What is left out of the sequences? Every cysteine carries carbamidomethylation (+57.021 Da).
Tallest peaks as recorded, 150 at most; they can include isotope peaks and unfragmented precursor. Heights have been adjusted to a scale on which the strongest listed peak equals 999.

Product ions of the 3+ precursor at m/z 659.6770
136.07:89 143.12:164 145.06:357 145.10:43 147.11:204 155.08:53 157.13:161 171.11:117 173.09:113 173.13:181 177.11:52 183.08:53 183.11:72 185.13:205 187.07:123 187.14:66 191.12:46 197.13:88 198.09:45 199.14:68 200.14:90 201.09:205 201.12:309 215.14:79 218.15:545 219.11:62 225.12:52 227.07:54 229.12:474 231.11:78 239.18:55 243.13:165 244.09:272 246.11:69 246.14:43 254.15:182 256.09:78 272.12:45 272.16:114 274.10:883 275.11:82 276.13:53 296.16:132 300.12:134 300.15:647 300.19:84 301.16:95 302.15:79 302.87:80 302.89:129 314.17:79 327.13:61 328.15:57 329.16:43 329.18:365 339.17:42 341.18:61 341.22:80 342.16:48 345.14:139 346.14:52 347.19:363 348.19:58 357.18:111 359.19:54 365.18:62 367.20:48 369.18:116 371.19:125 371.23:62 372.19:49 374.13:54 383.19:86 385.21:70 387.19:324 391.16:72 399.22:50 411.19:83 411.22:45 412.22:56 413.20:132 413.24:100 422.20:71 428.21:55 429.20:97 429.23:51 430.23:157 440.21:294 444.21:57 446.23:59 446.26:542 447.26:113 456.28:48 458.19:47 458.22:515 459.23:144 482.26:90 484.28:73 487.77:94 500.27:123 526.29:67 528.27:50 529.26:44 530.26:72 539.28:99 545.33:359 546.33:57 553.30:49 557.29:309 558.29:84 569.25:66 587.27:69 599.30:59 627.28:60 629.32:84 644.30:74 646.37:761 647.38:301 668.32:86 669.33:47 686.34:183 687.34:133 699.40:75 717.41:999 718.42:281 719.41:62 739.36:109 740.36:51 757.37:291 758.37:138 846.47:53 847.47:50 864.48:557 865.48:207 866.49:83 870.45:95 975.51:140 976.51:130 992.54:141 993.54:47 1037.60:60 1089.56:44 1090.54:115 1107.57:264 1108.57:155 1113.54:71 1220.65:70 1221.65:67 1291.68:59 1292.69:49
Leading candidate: SGELAVQ(+0.98)ALDQFATVVEAK
Conf.: 99%
Close rivals: none found
PTMs: deamidation on Q7
Chemical formula: C87H141N21O31
Calculated monoisotopic mass: 1976.0102 Da
Protein: Very long-chain specific acyl-CoA dehydrogenase, mitochondrial (Acadvl, P50544)
Location: 533-551
Species: Mus musculus
Order not fixed by the main ion series: S1-G2
Ions assigned:
- 143.12: internal AV-CO
- 145.06: b2
- 145.10: internal AT-CO
- 147.11: y1
- 155.08: internal AT-H2O
- 157.13: internal LA-CO
- 171.11: internal AV
- 173.09: internal AT
- 185.13: internal LA
- 187.07: internal GE
- 191.12: internal FA-CO
- 199.14: internal VV
- 200.14: y2-H2O
- 201.09: internal Q(+0.98)A
- 201.12: y2-NH3
- 215.14: internal EL-CO
- 218.15: y2
- 219.11: internal FA
- 225.12: internal EL-H2O
- 229.12: internal VQ(+0.98)
- 243.13: internal EL
- 244.09: internal DQ
- 246.11: a3
- 254.15: internal ATV-H2O
- 256.09: b3-H2O
- 272.16: internal ATV
- 274.10: b3
- 275.11: b3 iso1
- 276.13: internal QF
- 296.16: internal ELA-H2O
- 300.15: internal GEL
- 300.19: internal TVV
- 301.16: internal GEL iso1
- 314.17: internal ELA
- 329.18: y3-H2O
- 347.19: y3
- 348.19: y3 iso1
- 357.18: internal LDQ
- 359.19: a4
- 369.18: b4-H2O
- 371.19: internal GELA
- 371.23: internal ATVV
- 372.19: internal GELA iso1
- 387.19: b4
- 391.16: internal DQF
- 399.22: internal VVEA
- 413.24: internal ELAV
- 428.21: internal ALDQ
- 429.20: internal Q(+0.98)ALD
- 429.23: y4-NH3
- 430.23: a5
- 440.21: b5-H2O
- 446.26: y4
- 447.26: y4 iso1
- 458.22: b5
- 459.23: b5 iso1
- 487.77: y9-H2O²⁺
- 539.28: b6-H2O
- 545.33: y5
- 546.33: y5 iso1
- 557.29: b6
- 558.29: b6 iso1
- 646.37: y6
- 647.38: y6 iso1
- 668.32: b7-H2O
- 669.33: b7-H2O iso1
- 686.34: b7
- 687.34: b7 iso1
- 699.40: y7-H2O
- 717.41: y7
- 718.42: y7 iso1
- 719.41: y7 iso2
- 739.36: b8-H2O
- 740.36: b8-H2O iso1
- 757.37: b8
- 758.37: b8 iso1
- 846.47: y8-H2O
- 847.47: y8-H2O iso1
- 864.48: y8
- 865.48: y8 iso1
- 866.49: y8 iso2
- 870.45: b9
- 975.51: y9-NH3
- 976.51: y9-NH3 iso1
- 992.54: y9
- 993.54: y9 iso1
- 1089.56: y10-H2O
- 1090.54: y10-NH3
- 1107.57: y10
- 1108.57: y10 iso1
- 1113.54: b11
- 1220.65: y11
- 1221.65: y11 iso1
- 1291.68: y12
- 1292.69: y12 iso1

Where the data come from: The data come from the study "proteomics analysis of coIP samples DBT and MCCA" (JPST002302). The sample under study is from Mus musculus. Proteolytic enzyme: trypsin. Fragmentation by HCD; spectra measured on Q Exactive.